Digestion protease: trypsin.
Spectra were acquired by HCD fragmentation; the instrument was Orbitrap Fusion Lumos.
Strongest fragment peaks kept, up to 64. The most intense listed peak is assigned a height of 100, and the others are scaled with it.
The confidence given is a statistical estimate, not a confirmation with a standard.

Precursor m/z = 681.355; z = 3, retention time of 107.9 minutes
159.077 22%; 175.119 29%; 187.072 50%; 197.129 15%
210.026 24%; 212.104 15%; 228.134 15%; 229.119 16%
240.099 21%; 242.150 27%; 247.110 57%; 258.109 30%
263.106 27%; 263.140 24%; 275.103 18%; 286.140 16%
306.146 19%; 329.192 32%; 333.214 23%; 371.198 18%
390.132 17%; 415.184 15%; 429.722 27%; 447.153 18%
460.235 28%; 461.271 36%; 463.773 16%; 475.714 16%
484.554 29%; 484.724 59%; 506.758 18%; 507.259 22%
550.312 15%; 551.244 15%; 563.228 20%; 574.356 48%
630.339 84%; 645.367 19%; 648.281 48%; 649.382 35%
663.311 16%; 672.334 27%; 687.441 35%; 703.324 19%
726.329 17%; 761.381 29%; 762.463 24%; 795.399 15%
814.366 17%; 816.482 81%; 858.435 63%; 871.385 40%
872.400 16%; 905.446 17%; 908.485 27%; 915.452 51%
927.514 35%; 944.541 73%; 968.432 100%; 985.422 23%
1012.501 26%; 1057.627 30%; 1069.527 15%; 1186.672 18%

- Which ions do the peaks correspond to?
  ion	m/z
a2	159.08
b2	187.07
b3	286.14
y3	333.21
b4	415.18
y4	461.27
y8-H2O 2+	463.77
y5	574.36
y6	687.44
y7	816.48
y8-NH3	927.51
y8	944.54
b9	985.42
y9	1057.63
y10	1186.67

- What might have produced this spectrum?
  GQ[Deamidated]VEQANQELQELIQSVK 0.98